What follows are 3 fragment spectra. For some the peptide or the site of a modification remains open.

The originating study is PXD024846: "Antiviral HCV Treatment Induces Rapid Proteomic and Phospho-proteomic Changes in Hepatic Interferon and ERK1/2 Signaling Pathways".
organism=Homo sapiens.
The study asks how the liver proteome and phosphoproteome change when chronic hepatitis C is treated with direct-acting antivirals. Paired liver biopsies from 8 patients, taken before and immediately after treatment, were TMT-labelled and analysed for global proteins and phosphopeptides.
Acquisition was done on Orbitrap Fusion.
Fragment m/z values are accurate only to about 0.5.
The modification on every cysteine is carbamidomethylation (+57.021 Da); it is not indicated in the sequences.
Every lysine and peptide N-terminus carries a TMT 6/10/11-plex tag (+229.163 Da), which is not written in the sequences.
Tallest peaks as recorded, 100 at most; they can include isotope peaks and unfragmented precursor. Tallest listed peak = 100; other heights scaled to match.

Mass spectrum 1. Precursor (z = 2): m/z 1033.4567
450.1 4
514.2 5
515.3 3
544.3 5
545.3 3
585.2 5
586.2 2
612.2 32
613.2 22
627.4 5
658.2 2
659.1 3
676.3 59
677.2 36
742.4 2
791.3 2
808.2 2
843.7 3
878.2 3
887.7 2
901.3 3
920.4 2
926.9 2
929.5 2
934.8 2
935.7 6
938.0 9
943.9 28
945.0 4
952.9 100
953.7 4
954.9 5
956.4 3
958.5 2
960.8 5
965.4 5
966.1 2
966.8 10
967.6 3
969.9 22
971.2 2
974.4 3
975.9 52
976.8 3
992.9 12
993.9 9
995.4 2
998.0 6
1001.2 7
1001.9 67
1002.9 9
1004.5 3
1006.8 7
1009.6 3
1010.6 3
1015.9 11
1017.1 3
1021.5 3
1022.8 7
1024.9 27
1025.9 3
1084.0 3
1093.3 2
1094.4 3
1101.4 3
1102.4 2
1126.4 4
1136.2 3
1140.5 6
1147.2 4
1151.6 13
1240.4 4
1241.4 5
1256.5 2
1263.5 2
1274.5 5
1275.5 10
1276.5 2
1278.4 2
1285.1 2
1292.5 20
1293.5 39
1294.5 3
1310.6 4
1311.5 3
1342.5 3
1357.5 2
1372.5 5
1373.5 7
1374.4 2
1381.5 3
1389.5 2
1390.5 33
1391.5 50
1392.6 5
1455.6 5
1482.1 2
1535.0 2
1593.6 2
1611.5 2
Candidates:
1. QSS(+79.97)LTFQSSDPEQM(+15.99)R (about even)
2. QS(+79.97)SLTFQSSDPEQM(+15.99)R (less likely)
3. QSSLT(+79.97)FQSSDPEQM(+15.99)R (less likely)
These differ only in where the modification sits.
Annotation (best match):
450.1  y3
514.2  b3-H3PO4
612.2  b3
627.4  b4-H3PO4
676.3  y5
791.3  y6
956.4  b6-NH3
965.4  y8
1101.4  b7
1102.4  b7+i
1275.5  b9
1276.5  b9+i
1292.5  b10-H3PO4
1372.5  b10-H2O
1373.5  b10-NH3
1374.4  b10-NH3+i
1389.5  b11-H3PO4
1390.5  b10

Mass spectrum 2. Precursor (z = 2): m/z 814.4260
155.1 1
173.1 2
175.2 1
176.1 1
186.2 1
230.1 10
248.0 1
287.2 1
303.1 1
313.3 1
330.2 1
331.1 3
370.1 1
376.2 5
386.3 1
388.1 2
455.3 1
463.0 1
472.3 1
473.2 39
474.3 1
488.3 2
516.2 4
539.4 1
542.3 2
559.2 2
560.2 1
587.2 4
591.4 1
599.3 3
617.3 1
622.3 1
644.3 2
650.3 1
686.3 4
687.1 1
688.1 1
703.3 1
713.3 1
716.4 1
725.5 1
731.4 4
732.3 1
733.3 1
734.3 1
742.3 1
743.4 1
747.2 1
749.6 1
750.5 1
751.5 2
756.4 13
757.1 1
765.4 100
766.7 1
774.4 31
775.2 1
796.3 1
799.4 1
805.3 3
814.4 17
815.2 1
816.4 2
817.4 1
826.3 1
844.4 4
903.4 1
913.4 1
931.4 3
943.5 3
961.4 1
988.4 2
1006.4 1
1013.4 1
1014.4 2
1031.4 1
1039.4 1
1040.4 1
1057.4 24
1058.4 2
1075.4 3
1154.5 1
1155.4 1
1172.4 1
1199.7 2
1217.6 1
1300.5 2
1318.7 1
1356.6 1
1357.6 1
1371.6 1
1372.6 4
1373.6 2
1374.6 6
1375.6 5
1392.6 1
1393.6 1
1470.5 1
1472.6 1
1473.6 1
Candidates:
1. SAQTSAS(+79.97)VNPK (more likely than not)
2. SAQT(+79.97)SASVNPK (less likely)
3. SAQTS(+79.97)ASVNPK (less likely)
These differ only in where the modification sits.
Annotation (best match):
376.2  y1
388.1  b2
473.2  y2
474.3  y2+i
516.2  b3
587.2  y3
599.3  b4-H2O
765.4  precursor-H3PO4^2
805.3  precursor-H2O^2
844.4  b7-H3PO4
943.5  b8-H3PO4
1014.4  y8-H3PO4
1057.4  b9-H3PO4
1058.4  b9-H3PO4+i
1154.5  b10-H3PO4

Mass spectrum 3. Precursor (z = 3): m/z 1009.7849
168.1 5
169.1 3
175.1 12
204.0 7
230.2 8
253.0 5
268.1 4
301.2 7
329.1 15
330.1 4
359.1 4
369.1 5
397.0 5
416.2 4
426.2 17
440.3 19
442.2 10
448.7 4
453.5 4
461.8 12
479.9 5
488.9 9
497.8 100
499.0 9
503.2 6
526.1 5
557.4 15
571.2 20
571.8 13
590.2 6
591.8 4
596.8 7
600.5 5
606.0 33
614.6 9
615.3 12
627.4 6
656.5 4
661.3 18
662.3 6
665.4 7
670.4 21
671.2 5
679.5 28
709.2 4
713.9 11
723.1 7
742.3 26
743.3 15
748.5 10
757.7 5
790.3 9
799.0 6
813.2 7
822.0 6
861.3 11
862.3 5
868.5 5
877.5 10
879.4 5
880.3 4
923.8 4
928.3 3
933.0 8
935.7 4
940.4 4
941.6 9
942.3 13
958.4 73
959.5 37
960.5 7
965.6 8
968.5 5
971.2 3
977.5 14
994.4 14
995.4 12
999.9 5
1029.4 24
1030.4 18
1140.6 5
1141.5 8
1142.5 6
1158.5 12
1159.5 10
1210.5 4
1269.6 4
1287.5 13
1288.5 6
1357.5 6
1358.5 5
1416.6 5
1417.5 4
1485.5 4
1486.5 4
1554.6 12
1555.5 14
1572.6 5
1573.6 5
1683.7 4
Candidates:
1. VIGQDHDFSES(+79.97)SEEEAPAEASSGALR (about even)
2. VIGQDHDFSESS(+79.97)EEEAPAEASSGALR (about even)
3. VIGQDHDFS(+79.97)ESSEEEAPAEASSGALR (less likely)
These differ only in where the modification sits.
Annotation (best match):
175.1  y1
301.2  a1
329.1  b1
359.1  y3
416.2  y4
440.3  b6^2
442.2  b2
497.8  b7^2
503.2  y5
571.2  b8^2
590.2  y6
606.0  b9-H2O^2
614.6  b9^2
627.4  b4
661.3  y7
662.3  y7+i
679.5  b10^2
713.9  b11-H3PO4^2
742.3  b5
743.3  b5+i
790.3  y8
822.0  b13-H3PO4^2
861.3  y9
879.4  b6
940.4  y10-H2O
958.4  y10
959.5  y10+i
968.5  y19-H3PO4^2
994.4  b7
999.9  b15^2
1029.4  y11
1030.4  y11+i
1141.5  b8
1142.5  b8+i
1158.5  y12
1159.5  y12+i
1269.6  y13-H2O
1287.5  y13
1288.5  y13+i
1357.5  b10
1358.5  b10+i
1416.6  y14
1417.5  y14+i
1572.6  y16-H3PO4
1573.6  y16-H3PO4+i